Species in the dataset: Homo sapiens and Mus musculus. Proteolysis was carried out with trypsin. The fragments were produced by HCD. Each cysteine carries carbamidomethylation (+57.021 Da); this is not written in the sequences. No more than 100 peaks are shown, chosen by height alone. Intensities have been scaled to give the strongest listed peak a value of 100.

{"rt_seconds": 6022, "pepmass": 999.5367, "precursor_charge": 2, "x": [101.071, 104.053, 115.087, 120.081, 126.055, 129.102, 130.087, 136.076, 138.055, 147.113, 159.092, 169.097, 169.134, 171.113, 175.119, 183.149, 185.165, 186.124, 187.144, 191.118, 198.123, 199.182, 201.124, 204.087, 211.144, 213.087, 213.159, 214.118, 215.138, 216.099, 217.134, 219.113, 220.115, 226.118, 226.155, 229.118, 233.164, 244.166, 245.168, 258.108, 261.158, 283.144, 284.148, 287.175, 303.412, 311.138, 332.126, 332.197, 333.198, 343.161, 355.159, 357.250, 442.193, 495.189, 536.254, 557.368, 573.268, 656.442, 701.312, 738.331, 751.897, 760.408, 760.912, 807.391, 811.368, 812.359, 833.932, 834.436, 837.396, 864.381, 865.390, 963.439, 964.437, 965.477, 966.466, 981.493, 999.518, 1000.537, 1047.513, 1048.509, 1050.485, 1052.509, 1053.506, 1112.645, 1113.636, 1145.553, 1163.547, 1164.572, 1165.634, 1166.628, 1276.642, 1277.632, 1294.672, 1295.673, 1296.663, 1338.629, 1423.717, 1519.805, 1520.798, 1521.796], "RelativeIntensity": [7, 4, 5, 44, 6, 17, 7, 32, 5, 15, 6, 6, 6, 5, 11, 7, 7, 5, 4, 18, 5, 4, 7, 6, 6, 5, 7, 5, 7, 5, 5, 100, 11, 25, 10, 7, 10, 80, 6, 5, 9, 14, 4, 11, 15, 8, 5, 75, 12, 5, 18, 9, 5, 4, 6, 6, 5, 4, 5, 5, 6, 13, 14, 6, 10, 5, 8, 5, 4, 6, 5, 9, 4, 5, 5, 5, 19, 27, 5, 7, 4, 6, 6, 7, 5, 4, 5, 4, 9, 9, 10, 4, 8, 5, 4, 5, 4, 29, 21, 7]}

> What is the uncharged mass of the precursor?
1997.059 Da, found by subtracting 1.00728 from the m/z and multiplying the difference by 2.

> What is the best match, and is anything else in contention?
#1 AFIFPQESSTAYVSLIPK | very strong, 99%

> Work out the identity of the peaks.
b2	219.113
y2	244.166
b3	332.197
Imm-F	120.081
Imm-Y	136.076
y14	1519.805
PQ internal	226.118
y14 isotope	1520.798
a2	191.118
PQE internal	355.159
y1-H2O	129.102
y1	147.113
y14++ isotope	760.912
y14++	760.408
b3 isotope	333.198
b2 isotope	220.115
y2-H2O	226.155
FI-CO internal	233.164
y11	1165.634
y11 isotope	1166.628
FI internal	261.158
y3	357.250
y12	1294.672
y15++	833.932
y1-NH3	130.087
IP-CO internal	183.149
SL internal	201.124
y14 2nd isotope	1521.796
Imm-Q	101.071
y2 isotope	245.168
y5	557.368
IP internal	211.144
y14-NH3++	751.897
PQES internal	442.193
PQ-CO internal	198.123
y12 isotope	1295.673
QE internal	258.108
y15++ isotope	834.436
y6	656.442

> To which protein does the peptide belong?
Mucosal pentraxin (Mptx1, Q8R1M8, Mus musculus), residues 27 to 44 (shared; other genes: 1).